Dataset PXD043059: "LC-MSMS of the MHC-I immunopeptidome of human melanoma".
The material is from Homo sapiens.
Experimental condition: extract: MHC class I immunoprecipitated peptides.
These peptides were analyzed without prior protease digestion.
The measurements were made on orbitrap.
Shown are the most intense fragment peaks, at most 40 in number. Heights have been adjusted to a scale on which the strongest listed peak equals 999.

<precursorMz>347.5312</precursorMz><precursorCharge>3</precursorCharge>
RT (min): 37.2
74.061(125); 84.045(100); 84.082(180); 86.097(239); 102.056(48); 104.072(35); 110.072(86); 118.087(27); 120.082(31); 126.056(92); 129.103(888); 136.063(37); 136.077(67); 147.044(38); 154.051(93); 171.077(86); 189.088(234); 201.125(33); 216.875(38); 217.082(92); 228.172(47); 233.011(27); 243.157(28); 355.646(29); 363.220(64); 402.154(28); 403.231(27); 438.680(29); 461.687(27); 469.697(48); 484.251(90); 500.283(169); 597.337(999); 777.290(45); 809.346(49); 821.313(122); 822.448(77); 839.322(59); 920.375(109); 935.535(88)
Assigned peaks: 403.231 y3 +RDI, 500.283 y4 +P, 597.337 y5 +P, 363.220 y6^2 +K, 217.082 b2 +SE, 935.535 y8-18, 189.088 a2, 228.172 int(VK), 84.045 immonium E-18, 84.082 immonium K-17, 86.097 immonium L/I, 102.056 immonium E
What it could be:
#1 SEVKPPRDI	high, 99%
Modified residues: none; Elemental formula: C45H77N13O15; Protein: Lysine-specific histone demethylase 1A (KDM1A, O60341); Position in protein: 466-474; Species: Homo sapiens; Neutral mass: 1039.572 Da; Order not shown by the fragments: S1-E2, R7-I9